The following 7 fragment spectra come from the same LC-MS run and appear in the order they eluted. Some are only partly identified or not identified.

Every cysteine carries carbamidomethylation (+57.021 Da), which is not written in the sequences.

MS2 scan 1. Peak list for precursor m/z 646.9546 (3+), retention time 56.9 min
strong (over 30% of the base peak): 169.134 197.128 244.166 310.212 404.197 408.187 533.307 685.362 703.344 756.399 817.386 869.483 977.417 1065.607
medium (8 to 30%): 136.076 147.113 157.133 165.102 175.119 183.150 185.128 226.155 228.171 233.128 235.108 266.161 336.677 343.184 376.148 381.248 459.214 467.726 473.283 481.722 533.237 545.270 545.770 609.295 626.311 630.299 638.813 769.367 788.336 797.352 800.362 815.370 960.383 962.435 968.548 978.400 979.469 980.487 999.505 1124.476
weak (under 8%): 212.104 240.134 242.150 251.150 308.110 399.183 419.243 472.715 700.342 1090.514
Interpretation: unknown

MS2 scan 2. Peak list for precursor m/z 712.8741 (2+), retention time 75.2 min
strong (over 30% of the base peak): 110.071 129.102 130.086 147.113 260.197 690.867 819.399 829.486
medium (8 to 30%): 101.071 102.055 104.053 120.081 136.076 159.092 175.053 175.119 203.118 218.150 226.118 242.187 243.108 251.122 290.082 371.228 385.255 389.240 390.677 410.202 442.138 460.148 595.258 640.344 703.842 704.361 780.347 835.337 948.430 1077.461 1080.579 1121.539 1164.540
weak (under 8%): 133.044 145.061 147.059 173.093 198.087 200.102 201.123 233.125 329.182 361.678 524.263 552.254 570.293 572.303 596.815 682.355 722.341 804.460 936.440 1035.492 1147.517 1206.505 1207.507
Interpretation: not identified

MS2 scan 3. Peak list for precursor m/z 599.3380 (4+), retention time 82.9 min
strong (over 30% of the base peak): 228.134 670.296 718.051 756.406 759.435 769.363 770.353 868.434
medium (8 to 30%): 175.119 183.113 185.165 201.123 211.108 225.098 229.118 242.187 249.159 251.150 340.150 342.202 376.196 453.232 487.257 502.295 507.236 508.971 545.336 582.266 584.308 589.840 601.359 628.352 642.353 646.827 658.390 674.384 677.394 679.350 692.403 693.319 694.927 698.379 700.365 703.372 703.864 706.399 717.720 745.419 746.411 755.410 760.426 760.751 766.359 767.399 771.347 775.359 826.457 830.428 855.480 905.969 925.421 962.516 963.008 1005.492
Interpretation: not identified

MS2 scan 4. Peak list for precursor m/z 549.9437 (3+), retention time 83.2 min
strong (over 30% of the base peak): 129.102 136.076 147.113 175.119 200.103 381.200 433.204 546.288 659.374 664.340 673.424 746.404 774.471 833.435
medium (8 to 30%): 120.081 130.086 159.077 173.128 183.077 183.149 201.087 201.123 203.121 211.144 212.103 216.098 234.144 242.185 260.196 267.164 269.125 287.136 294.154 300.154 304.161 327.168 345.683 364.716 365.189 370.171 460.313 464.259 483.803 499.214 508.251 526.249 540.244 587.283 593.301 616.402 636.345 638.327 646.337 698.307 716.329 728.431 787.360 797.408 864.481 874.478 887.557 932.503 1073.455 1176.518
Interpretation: MVKIPYENFYESK
Conf.: fairly high, 85%
Could also be: none found
Peak labels:
* 129.102 = y1-H2O
* 136.076 = Imm-Y
* 147.113 = y1
* 130.086 = y1-NH3
* 203.121 = a2
* 120.081 = Imm-F
* 234.144 = y2
* 1176.518 = y9
* 526.249 = y4
* 787.360 = y6

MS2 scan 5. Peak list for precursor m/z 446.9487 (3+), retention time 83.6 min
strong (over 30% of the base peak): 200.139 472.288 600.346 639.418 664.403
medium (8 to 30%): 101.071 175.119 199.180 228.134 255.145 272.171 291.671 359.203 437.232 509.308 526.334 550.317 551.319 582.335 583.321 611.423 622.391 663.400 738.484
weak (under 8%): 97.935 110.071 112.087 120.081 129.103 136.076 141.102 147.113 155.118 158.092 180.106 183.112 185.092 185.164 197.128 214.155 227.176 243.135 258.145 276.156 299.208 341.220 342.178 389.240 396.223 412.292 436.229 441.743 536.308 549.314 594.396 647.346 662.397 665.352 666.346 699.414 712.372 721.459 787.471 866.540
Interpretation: no peptide assigned

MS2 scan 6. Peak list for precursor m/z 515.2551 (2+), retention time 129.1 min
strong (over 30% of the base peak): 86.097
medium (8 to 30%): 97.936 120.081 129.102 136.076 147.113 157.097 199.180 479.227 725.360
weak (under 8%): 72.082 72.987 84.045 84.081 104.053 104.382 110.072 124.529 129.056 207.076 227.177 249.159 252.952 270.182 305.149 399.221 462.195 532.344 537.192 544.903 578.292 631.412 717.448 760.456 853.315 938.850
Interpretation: unknown

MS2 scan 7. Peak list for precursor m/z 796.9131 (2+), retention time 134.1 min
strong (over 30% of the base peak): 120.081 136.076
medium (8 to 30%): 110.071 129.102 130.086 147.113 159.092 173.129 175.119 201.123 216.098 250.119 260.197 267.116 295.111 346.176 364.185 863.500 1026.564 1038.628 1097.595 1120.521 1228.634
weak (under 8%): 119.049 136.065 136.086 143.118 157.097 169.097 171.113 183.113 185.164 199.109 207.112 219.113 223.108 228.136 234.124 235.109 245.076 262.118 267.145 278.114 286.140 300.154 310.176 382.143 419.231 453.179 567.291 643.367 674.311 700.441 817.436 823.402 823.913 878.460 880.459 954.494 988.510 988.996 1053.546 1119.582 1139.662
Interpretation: not identified

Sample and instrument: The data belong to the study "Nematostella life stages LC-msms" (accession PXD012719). The biological material was derived from Nematostella vectensis. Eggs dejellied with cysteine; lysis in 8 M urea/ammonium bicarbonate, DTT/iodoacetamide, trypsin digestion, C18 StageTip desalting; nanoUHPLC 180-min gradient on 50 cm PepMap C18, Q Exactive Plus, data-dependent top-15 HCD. For digestion, trypsin was used. Acquired with HCD fragmentation.